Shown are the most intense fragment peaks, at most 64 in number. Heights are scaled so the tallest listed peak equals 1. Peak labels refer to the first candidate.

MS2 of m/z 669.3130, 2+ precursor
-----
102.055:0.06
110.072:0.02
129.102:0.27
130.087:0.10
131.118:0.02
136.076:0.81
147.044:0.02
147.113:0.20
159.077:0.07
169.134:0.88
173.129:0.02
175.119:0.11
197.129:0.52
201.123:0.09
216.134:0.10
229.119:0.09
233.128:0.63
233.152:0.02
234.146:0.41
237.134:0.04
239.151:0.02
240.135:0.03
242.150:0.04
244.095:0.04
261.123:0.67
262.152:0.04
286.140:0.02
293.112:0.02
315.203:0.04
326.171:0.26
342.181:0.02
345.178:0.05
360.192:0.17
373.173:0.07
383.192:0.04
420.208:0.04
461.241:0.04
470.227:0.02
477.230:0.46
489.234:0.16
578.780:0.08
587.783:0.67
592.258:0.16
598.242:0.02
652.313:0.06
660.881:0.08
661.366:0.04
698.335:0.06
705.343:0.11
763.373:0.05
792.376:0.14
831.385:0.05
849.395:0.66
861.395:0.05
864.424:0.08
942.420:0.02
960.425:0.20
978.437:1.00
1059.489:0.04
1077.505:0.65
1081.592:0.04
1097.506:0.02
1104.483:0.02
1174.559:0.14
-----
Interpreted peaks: 147.113 (y1 +K); 234.146 (y2 +S); 420.208 (y4 +GE); 477.230 (y5 +G); 592.258 (y6 +D); 705.343 (y7 +L); 792.376 (y8 +S); 849.395 (y9 +G); 978.437 (y10 +E); 1077.505 (y11 +V); 1174.559 (y12 +P); 587.783 (y12++); 261.123 (b2 +YP); 360.192 (b3 +V); 489.234 (b4 +E); 861.395 (b8); 1104.483 (b11 +GGE); 129.102 (y1-H2O); 130.087 (y1-NH3); 216.134 (y2-H2O); 345.178 (y3-H2O); 831.385 (y9-H2O); 960.425 (y10-H2O); 1059.489 (y11-H2O); 578.780 (y12-H2O++); 342.181 (b3-H2O); 233.128 (a2); 461.241 (a4); 169.134 (PV-CO internal); 173.129 (SL-CO internal); 197.129 (PV internal); 201.123 (SL internal); 229.119 (VE internal); 244.095 (GGE internal); 286.140 (VEG internal); 326.171 (PVE internal); 373.173 (VEGS internal); 383.192 (PVEG internal); 470.227 (PVEGS internal); 102.055 (E immonium); 136.076 (Y immonium)
Ranking:
- YPVEGSLDGGESK (almost certain, 99%)
Elemental formula: C57H88N14O23
Monoisotopic mass: 1336.6147 Da
Matched intensity: 91%
Cleavages seen: 11 of 12
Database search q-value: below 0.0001
Protein match: Suppressor of fused-like domain-containing protein (MXAN_0315, Q1DFH8)
Position in protein: 147-159
Taxon: Myxococcus xanthus
Stretches of unproven order: G10-E11

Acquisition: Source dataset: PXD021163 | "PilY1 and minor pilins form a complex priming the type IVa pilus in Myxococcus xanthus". Sample from Myxococcus xanthus DK 1622. Digestion protease: trypsin. Acquisition instrument: Q Exactive.